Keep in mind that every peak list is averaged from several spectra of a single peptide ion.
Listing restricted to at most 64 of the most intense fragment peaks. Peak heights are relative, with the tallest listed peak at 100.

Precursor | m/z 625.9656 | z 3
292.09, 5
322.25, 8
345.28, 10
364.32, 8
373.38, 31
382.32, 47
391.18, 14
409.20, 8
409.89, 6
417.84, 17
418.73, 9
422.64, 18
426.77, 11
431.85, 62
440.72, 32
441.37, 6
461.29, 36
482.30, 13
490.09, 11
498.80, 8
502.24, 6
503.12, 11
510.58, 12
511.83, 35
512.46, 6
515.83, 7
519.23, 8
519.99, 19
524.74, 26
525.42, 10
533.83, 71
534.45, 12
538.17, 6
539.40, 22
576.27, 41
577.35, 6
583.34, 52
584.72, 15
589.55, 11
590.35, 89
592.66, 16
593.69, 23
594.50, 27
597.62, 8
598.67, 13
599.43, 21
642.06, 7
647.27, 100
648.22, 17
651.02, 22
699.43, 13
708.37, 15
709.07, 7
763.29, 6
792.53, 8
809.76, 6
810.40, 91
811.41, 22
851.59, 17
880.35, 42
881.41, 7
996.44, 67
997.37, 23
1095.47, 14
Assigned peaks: 292.09 -> b3++; 345.28 -> b1; 391.18 -> b5++; 440.72 -> b6++; 461.29 -> y4; 482.30 -> b2; 498.80 -> y8++; 533.83 -> b7++; 539.40 -> y9-H2O++; 576.27 -> y5; 577.35 -> y5 isotope; 583.34 -> b3; 598.67 -> y10++; 642.06 -> b9-H2O++; 647.27 -> y6; 648.22 -> y6 isotope; 651.02 -> b9++; 699.43 -> b10-H2O++; 708.37 -> b10++; 810.40 -> y7; 811.41 -> y7 isotope; 851.59 -> b13++; 880.35 -> b6; 881.41 -> b6 isotope; 996.44 -> y8; 997.37 -> y8 isotope; 1095.47 -> y9
Plausible peptides:
#1 [TMT6plex]-DHTPTVWYADNGDR 0.99

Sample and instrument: This one is from Zea mays. The fragments were produced by CID. Fragments were measured at unit resolution, so match them within 0.5 m/z.